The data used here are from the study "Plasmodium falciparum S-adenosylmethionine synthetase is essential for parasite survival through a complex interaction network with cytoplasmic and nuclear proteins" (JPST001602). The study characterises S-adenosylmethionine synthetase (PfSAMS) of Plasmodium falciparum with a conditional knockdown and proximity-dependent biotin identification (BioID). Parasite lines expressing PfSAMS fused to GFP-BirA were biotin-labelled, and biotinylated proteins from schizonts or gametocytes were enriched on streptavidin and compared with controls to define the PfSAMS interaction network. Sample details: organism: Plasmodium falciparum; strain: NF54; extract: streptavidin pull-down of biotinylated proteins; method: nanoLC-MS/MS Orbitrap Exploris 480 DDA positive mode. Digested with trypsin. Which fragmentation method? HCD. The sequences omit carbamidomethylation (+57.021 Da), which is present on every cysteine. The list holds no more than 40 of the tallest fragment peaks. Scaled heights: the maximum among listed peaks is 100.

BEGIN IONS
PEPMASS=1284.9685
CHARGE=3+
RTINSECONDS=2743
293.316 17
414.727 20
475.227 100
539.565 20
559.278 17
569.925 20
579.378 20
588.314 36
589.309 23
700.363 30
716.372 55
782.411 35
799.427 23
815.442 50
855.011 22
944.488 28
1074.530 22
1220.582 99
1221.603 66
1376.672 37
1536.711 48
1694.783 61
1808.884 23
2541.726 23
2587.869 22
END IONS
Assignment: TANATGALVQTSLFNLNDDVLGTCGVFEEVQIGNER
Certainty: 90%
Mods: only the fixed ones
Molecular formula: C164H262N46O59S
Calculated monoisotopic mass: 3851.8636 Da
Precursor error: +5.2 ppm
Share of listed intensity explained: 66%
Bond coverage: 11 of 35
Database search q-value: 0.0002
Observed mass: 3851.884 Da
Assigned peaks:
475.227	y4
588.314	y5
700.363	b8
716.372	y6
782.411	b9-NH3
799.427	b9
815.442	y7
944.488	y8
1220.582	y10
1376.672	y12
1536.711	y13
1694.783	y15